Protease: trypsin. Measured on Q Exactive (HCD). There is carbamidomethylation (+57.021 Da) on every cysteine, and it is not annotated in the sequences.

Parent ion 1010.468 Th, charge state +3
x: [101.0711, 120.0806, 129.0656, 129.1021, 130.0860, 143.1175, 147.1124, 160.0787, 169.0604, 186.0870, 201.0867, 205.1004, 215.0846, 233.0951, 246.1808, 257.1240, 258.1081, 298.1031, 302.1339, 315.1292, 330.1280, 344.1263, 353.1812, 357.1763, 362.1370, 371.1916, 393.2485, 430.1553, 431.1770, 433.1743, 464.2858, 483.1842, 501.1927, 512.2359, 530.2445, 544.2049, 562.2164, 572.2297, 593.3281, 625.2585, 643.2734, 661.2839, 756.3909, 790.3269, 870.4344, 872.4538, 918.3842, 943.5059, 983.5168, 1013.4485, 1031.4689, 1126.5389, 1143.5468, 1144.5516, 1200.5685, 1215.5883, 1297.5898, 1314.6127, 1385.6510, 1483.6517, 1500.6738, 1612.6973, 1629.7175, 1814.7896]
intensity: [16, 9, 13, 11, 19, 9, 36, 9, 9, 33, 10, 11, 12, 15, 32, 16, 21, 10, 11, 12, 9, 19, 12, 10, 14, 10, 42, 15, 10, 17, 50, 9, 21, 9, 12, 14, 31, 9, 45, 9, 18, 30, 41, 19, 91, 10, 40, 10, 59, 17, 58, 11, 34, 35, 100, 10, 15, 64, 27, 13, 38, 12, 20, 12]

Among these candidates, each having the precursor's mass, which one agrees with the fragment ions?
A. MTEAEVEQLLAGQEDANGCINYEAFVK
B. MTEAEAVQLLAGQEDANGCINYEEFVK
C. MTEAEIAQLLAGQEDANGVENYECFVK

The answer is MTEAEVEQLLAGQEDANGCINYEAFVK, option A.

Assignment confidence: 99%
Peak assignments:
- 147.11: y1+
- 246.18: y2+
- 393.25: y3+
- 464.29: y4+
- 593.33: y5+
- 756.39: y6+
- 870.43: y7+
- 983.52: y8+
- 1143.55: y9+
- 1200.57: y10+
- 1314.61: y11+
- 1385.65: y12+
- 1500.67: y13+
- 1629.72: y14+
- 1814.79: y16+
- 233.10: b2+
- 362.14: b3+
- 433.17: b4+
- 562.22: b5+
- 661.28: b6+
- 790.33: b7+
- 918.38: b8+
- 1031.47: b9+
- 1144.55: b10+
- 1215.59: b11+
- 129.10: y1-H2O+
- 130.09: y1-NH3+
- 1297.59: y11-NH3+
- 1483.65: y13-NH3+
- 1612.70: y14-NH3+
- 215.08: b2-H2O+
- 344.13: b3-H2O+
- 544.20: b5-H2O+
- 643.27: b6-H2O+
- 1126.54: b10-H2O+
- 205.10: a2+
- 129.07: internal-AG
- 186.09: internal-GQ
- 201.09: internal-EA
- 257.12: internal-AGQ
- 258.11: internal-EQ
- 302.13: internal-TEA
- 315.13: internal-GQE
- 330.13: internal-EAE
- 353.18: internal-EQL-H2O
- 357.18: internal-VEQ
- 371.19: internal-EQL
- 430.16: internal-GQED
- 431.18: internal-TEAE
- 101.07: imm Q
- 120.08: imm F